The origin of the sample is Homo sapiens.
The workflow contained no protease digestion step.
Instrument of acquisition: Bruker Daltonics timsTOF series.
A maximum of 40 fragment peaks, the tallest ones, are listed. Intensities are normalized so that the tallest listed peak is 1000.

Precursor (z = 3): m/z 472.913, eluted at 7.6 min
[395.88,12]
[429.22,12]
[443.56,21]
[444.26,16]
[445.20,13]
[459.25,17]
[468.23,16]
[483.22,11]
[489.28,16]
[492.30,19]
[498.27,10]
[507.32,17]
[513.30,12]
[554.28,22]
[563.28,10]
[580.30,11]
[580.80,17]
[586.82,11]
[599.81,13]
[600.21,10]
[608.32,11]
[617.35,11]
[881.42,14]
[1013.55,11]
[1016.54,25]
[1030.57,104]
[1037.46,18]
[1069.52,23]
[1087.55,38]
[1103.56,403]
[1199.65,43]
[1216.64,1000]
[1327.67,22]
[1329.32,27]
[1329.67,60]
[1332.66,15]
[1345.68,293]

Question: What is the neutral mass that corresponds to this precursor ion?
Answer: 1415.717 Da [(m/z − 1.00728) × 3].

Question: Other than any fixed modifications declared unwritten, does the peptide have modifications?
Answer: None to report.

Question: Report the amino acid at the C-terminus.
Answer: Tryptophan (W).

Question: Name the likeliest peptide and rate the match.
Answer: AEISENRKRQW
Est. probability: 99%

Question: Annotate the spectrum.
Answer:
617.35  y4+
444.26  y6++
1016.54  y7+
1103.56  y8+
1216.64  y9+
1345.68  y10+
1199.65  y9-NH3+
599.81  y9-H2O++
1327.67  y10-H2O+

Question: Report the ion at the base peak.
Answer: The peak at m/z 1216.64 is y9+: the last 9 residues (ISENRKRQW), charge 1+.

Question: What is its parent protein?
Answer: Splicing regulator SDE2 (SDE2, Q6IQ49), residues 185 to 195.